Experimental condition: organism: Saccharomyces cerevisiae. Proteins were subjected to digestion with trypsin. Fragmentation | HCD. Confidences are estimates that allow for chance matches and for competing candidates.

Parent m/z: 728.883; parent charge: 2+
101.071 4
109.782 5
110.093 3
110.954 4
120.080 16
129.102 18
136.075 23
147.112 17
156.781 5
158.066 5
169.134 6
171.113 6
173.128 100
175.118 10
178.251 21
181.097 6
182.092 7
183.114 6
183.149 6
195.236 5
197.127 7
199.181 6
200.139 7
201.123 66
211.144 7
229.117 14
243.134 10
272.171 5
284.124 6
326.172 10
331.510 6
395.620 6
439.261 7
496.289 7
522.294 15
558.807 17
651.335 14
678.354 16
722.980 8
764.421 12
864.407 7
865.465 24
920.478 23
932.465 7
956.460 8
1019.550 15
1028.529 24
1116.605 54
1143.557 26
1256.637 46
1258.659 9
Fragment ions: 147.112 = y1 +K; 522.294 = y4 +FLD; 651.335 = y5 +E; 764.421 = y6 +I; 865.465 = y7 +T; 1028.529 = y8 +Y; 1143.557 = y9 +D; 1256.637 = y10 +L; 678.354 = y11^2 +V; 201.123 = b2 +TV; 129.102 = y1-H2O; 183.114 = b2-H2O; 173.128 = a2; 229.117 = internal LD; 243.134 = internal IE; 120.080 = immonium F; 136.075 = immonium Y
Suggested sequence: TVLDYTIEFLDK
How sure: secure
Mods: none; Elemental formula: C68H105N13O22; Monoisotopic mass: 1455.7497 Da; Bonds covered: 9 of 11; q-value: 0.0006; Neutral mass: 1455.751 Da; Residues the ladder does not order: F9-D11